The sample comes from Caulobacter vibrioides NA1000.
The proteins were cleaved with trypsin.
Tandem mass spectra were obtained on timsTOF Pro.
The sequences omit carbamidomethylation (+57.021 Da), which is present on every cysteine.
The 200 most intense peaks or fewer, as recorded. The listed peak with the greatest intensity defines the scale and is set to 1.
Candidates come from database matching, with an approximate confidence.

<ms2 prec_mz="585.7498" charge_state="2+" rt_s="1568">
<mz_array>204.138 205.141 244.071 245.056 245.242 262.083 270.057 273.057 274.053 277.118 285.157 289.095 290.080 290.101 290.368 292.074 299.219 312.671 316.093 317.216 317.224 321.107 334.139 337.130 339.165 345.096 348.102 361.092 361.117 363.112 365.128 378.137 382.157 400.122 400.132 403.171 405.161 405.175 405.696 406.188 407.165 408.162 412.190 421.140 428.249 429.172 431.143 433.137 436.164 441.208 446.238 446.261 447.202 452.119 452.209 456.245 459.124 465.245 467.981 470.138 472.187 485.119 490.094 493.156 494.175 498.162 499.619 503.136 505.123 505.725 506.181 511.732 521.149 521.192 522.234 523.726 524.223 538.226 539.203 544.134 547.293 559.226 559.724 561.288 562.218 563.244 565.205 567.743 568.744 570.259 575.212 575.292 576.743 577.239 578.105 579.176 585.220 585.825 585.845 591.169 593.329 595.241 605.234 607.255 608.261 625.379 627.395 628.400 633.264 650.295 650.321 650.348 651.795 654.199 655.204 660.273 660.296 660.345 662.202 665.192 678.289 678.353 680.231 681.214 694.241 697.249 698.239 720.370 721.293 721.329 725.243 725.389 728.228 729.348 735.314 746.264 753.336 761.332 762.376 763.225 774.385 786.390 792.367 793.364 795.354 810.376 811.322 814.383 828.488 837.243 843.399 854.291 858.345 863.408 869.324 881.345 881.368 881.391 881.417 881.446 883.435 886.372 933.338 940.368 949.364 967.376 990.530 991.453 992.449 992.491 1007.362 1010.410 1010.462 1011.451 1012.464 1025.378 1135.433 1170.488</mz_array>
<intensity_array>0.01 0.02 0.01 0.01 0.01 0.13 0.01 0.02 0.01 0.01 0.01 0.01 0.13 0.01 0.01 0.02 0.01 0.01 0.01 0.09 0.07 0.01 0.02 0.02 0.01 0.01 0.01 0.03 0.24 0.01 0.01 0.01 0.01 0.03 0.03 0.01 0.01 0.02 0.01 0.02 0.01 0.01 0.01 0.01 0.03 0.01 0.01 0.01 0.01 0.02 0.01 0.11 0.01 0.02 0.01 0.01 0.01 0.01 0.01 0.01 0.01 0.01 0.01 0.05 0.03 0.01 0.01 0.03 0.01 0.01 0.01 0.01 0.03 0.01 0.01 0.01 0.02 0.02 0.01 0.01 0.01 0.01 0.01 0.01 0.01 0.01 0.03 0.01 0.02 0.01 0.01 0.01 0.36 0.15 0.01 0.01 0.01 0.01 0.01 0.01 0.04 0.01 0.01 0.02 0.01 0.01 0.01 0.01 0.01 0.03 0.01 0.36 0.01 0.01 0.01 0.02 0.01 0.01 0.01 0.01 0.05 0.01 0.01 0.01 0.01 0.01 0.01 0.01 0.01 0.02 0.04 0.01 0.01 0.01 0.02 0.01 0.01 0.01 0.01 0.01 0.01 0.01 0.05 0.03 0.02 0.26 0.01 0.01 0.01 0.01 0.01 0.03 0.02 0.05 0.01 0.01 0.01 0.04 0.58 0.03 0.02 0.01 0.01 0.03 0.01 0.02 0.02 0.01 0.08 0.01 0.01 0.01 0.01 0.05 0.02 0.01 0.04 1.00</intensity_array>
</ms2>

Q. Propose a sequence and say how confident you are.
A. {"CEACGFELGK": 0.99}

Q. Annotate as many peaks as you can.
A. y2+ at 204.138 | a2+ at 262.083 | int(FE) at 277.118 | int(ACG) at 289.095 | b2+ at 290.080 | y3+ at 317.216 | int(GFE) at 334.139 | b3+ at 361.117 | int(CGF) at 365.128 | y7++ at 405.696 | y4-H2O+ at 428.249 | int(ACGF) at 436.164 | y8++ at 441.208 | y4+ at 446.261 | a4+ at 493.156 | b4-H2O+ at 503.136 | y9++ at 505.725 | b4+ at 521.149 | p-H2O++ at 576.743 | p-H2O++ iso1 at 577.239 | y5+ at 593.329 | y6+ at 650.348 | b6+ at 725.243 | y7-H2O+ at 792.367 | y7-H2O+ iso1 at 793.364 | y7+ at 810.376 | b7+ at 854.291 | y8-H2O+ at 863.408 | y8+ at 881.417 | b8-H2O+ at 949.364 | b8+ at 967.376 | y9-H2O+ at 992.449 | y9+ at 1010.462 | p+ at 1170.488

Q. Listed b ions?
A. b2, b3, b4, b6, b7 and b8.

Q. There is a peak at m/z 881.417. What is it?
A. m/z 881.417 is identified as y8+, representing the last 8 residues (ACGFELGK), charge 1+.